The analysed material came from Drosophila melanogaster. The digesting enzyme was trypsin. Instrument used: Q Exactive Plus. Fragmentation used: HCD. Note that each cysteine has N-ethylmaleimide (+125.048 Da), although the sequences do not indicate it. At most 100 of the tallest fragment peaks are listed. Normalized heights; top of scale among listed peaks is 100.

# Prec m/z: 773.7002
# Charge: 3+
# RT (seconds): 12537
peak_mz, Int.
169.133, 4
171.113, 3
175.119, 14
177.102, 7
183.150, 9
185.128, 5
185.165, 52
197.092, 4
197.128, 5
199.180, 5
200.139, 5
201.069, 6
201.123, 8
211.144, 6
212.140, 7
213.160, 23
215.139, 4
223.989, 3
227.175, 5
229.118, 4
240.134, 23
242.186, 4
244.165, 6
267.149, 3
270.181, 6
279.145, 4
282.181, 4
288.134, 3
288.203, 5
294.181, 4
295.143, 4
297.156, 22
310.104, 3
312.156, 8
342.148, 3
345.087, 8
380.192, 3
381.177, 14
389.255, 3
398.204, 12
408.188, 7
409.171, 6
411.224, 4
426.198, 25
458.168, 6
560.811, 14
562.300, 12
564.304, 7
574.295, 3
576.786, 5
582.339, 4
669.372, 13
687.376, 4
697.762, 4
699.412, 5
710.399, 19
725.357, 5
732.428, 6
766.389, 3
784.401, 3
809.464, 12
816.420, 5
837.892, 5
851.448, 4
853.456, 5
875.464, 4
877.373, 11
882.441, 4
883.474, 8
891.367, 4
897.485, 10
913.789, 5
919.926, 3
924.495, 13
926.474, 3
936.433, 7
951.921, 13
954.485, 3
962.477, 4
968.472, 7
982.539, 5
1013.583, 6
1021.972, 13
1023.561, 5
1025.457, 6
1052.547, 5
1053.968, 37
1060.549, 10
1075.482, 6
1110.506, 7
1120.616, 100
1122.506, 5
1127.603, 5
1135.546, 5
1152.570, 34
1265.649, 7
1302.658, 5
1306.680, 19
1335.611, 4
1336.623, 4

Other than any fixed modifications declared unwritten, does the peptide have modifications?
Yes. Modification(s): oxidation on M8.

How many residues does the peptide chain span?
Length: 19 residues.

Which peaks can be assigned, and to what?
294.181 y2 +FK, 562.300 y5 +PNG, 725.357 y6 +Y, 853.456 y7 +K, 968.472 y8 +D, 1152.570 y10 +PS, 576.786 y10 2+, 1265.649 y11 +L, 837.892 y14 2+ +DFM(ox), 951.921 y15 2+ +C, 1025.457 y16 2+ +F, 1053.968 y17 2+ +G, 1110.506 y18 2+ +L, 213.160 b2 +VL, 270.181 b3 +G, 1135.546 y10-NH3, 919.926 y15-CH4SO 2+, 1021.972 y17-CH4SO 2+, 185.165 a2, 242.186 a3

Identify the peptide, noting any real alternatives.
VLGFCDFM(ox)LPSDKYPNGFK (99%)

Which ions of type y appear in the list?
y2, y5, y6, y7, y8, y10, y11, y14, y15, y16, y17 and y18.